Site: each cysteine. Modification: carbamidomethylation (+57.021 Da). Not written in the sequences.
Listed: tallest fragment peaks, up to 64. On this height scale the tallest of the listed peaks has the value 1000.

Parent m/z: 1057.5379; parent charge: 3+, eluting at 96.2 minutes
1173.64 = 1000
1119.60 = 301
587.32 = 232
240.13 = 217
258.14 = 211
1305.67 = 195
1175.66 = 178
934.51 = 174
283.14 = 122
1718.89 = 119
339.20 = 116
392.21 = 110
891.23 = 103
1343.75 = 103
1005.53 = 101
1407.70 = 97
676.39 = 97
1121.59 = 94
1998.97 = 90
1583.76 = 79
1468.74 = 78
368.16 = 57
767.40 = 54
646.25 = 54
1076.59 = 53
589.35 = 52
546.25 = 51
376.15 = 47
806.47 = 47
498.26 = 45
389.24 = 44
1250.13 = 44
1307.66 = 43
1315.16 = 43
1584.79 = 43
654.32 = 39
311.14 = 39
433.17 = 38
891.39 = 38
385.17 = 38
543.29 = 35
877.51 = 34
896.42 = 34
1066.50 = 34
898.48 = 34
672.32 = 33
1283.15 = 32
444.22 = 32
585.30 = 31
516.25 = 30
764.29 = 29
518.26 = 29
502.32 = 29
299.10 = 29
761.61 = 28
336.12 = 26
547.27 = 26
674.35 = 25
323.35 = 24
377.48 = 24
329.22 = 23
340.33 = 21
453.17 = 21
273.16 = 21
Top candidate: GVTVWELM[Oxidation]TFGSKPYDGIPASEISSILEK, 90%
Elemental formula: C144H224N32O46S
Error: +0.8 ppm
Intensity explained: 59%
Source protein: Epidermal growth factor receptor (EGFR, P00533)
Protein's organism: Homo sapiens
Order not shown by the fragments: G1-T3, L7-K13, P14-D16, G17-I18, S21-I23, L27-K29
Peaks accounted for:
1173.64 = 1000 [y11]
1119.60 = 301 [?]
587.32 = 232 [y11++]
240.13 = 217 [b3-H2O]
258.14 = 211 [b3]
1305.67 = 195 [y24-H2O++]
1175.66 = 178 [?]
934.51 = 174 [?]
283.14 = 122 [?]
1718.89 = 119 [y16]
339.20 = 116 [b4-H2O]
392.21 = 110 [?]
891.23 = 103 [?]
1343.75 = 103 [y13]
1005.53 = 101 [y9]
1407.70 = 97 [y25++]
676.39 = 97 [y6]
1121.59 = 94 [?]
1998.97 = 90 [?]
1583.76 = 79 [?]
1468.74 = 78 [?]
368.16 = 57 [?]
767.40 = 54 [b7-H2O]
646.25 = 54 [?]
1076.59 = 53 [y10]
589.35 = 52 [y5]
546.25 = 51 [internal PYDGI]
376.15 = 47 [internal PYD]
806.47 = 47 [?]
498.26 = 45 [internal PASEI]
389.24 = 44 [y3]
1250.13 = 44 [y23++]
1307.66 = 43 [?]
1315.16 = 43 [?]
1584.79 = 43 [?]
654.32 = 39 [b6-H2O]
311.14 = 39 [?]
433.17 = 38 [internal PYDG]
891.39 = 38 [?]
385.17 = 38 [internal PASE]
543.29 = 35 [b5]
877.51 = 34 [?]
896.42 = 34 [?]
1066.50 = 34 [?]
898.48 = 34 [?]
672.32 = 33 [b6]
1283.15 = 32 [?]
444.22 = 32 [?]
585.30 = 31 [?]
516.25 = 30 [internal TVWE]
764.29 = 29 [?]
518.26 = 29 [?]
502.32 = 29 [y4]
299.10 = 29 [?]
761.61 = 28 [?]
336.12 = 26 [internal YDG]
547.27 = 26 [?]
674.35 = 25 [?]
323.35 = 24 [?]
377.48 = 24 [?]
329.22 = 23 [?]
340.33 = 21 [?]
453.17 = 21 [?]
273.16 = 21 [internal GSK]

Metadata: Derived from Homo sapiens. The sample: material: cells; genotype: EGFR S1039A; extract: EGFR immunoprecipitate; method: AP-MS, Q Exactive. MS2 fragmentation method: HCD.